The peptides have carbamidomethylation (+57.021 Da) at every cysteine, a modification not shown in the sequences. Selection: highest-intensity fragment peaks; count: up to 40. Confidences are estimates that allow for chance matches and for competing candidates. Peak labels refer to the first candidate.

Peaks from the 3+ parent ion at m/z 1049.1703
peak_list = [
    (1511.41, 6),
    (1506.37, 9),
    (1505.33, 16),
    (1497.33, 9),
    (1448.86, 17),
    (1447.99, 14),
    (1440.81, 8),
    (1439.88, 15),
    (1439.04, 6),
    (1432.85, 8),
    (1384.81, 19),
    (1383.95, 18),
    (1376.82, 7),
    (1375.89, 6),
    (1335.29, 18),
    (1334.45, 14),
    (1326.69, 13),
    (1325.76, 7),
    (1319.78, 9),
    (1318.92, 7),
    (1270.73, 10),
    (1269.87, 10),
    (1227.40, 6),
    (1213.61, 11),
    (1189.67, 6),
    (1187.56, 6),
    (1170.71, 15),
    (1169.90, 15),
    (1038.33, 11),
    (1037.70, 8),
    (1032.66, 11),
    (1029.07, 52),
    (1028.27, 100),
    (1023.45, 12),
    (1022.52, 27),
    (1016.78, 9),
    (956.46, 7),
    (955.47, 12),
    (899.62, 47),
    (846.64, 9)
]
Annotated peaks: 846.64 y13 2+ | 955.47 b8 | 956.46 b8 iso1 | 1169.90 y19 2+ | 1187.56 y9 | 1269.87 y21 2+ | 1318.92 b22 2+ | 1334.45 y22 2+ | 1375.89 b23 2+ | 1383.95 y23 2+ | 1447.99 y24 2+
Sequence: HNQVESIFLSAIDM[Oxidation]YGHQFCIENLQK[Label:13C(6)15N(2)]
Estimated probability: 90%
Chemical formula: C132[13C]6H209N35[15N]2O43S2
Mass error: +0.1 ppm
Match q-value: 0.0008
Neutral mass: 3144.489 Da

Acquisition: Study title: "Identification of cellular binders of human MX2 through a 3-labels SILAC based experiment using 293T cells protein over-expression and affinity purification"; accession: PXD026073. In terms of species, the sample is from Homo sapiens. Experimental condition: strain: 293T; material: cell lysate; extract: streptavidin affinity purification. The protein sample was treated with trypsin for digestion. MS instrument: LTQ Orbitrap Velos. Low-resolution MS/MS; allow 0.5 m/z on fragment masses.